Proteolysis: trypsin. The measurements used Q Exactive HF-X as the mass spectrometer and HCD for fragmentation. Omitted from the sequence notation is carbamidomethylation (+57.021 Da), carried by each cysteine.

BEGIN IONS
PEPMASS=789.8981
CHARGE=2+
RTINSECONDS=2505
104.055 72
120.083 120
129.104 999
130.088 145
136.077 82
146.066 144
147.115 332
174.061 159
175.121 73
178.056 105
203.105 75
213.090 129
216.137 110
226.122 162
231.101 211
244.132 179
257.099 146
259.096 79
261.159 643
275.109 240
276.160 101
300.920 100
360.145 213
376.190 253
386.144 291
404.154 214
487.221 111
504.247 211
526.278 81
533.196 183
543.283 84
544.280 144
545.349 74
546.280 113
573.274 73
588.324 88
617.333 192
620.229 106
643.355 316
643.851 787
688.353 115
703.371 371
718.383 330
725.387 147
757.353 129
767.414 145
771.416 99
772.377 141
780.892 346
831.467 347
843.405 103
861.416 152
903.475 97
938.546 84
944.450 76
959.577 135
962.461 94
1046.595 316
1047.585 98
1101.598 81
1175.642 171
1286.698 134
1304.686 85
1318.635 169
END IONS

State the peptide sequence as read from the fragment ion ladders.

The neutral mass calculated from the precursor m/z 789.8981 and charge 2+ is 1577.782 Da.

y series read C-terminus first; origin at water plus a proton (19.018):
y1 147.115: +128.097 = K
y2 261.159: +114.044 = N
y3 376.190: +115.031 = D
y4 504.247: +128.057 = Q
y5 617.333: +113.086 = L/I
y6 718.383: +101.050 = T
y7 831.467: +113.084 = L/I
Gap between the last y ion and the whole peptide (MH+): 747.32 = a gap, not read here

b series, reading in from the N-terminus, initial value a proton (1.007):
b? 620.229: +619.222 = a gap, not read here
b? 861.416: +241.187 = a gap, perhaps K + L/I
b? 962.461: +101.045 = T
b? 1318.635: +356.174 = a gap, not read here
Last b ion to MH+ minus water: 242.14 = a gap, perhaps E + L/I, or K + N

Given the precursor mass, the b ion at 620.229 and the y ion at 831.467 break bonds that are 128.10 apart: K

These singly charged ions give only part of the sequence: [619.222 Da]KLTLQDNK. Any L could be I.

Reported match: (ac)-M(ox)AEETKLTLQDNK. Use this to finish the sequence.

619.222 = (ac)-M(ox)AEET (calculated 619.216)
The peptide's calculated mass is 1577.761 Da.

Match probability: 99%
Labelled peaks: 147.115 is y1, 261.159 is y2, 376.190 is y3, 504.247 is y4, 617.333 is y5, 718.383 is y6, 831.467 is y7, 620.229 is b5, 861.416 is b7, 962.461 is b8, 1318.635 is b11, 129.104 is y1-H2O, 130.088 is y1-NH3, 244.132 is y2-NH3, 487.221 is y4-NH3, 843.405 is b7-H2O, 944.450 is b8-H2O, 780.892 is parent-H2O^2+, 360.145 is int. EET, 104.055 is Imm-M